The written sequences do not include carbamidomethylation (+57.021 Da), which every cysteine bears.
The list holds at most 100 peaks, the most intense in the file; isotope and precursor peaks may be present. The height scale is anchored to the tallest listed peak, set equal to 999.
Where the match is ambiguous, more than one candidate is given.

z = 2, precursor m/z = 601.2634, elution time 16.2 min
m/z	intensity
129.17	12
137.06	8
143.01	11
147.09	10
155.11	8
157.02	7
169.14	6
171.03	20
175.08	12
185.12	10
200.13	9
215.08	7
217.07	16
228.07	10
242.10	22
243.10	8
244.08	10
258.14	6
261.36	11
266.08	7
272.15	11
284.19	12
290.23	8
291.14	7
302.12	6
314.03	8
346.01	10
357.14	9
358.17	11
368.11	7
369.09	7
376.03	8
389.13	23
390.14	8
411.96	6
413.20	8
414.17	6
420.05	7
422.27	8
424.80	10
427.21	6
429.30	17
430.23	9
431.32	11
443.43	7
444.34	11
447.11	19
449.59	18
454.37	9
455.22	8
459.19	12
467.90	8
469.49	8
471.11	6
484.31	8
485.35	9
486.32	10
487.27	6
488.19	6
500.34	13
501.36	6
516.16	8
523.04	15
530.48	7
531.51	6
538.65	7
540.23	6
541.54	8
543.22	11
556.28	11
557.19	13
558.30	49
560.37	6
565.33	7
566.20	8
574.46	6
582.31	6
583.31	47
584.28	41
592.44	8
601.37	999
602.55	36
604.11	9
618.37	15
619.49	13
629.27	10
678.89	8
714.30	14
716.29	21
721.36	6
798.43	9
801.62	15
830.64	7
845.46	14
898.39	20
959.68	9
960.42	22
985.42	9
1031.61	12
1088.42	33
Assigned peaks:
- y1 +R[+10.0083], 185.12
- y4 +EEG, 500.34
- y5 +E, 629.27
- y6 +S, 716.29
- y7 +E, 845.46
- y8 +D, 960.42
- y9 +A, 1031.61
- y10 +G, 1088.42
- b2 +LG, 171.03
- b4 +AD, 357.14
- b5 +E, 486.32
- a2, 143.01
- prec-H2O++, 592.44
Hits:
1) LGADESEEEGR[+10.0083] (99%)
PTMs: a heavy SILAC label on R11; Calculated mass: 1200.5134 Da; Precursor error: -1.0 ppm; Cleavages seen: 8 of 10; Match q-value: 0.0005; Protein match: Nardilysin (NRDC, O43847); Position in protein: 81-91; Organism: Homo sapiens; Measured neutral mass: 1200.512 Da

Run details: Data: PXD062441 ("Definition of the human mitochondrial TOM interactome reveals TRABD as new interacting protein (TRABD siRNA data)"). Species sampled: Homo sapiens. SILAC-labelled HEK293 Flp-In T-REx cells, siRNA knockdown for 72 h, equal lysate amounts mixed, urea lysis, reduction/alkylation, tryptic in-solution digestion; Vanquish Neo UHPLC coupled to Orbitrap Ascend Tribrid. The sample: strain: HEK293 Flp-In T-REx; material: whole cell lysate; medium: SILAC DMEM high glucose with 10% dialyzed FBS; time: 72 h after siRNA transfection; silac mix: TRABD siRNA versus non-targeting siRNA. The peptides come from proteins digested with trypsin. Peptides were fragmented with HCD and the spectra were recorded on Orbitrap Ascend. MS2 resolution: low (0.5 m/z tolerance).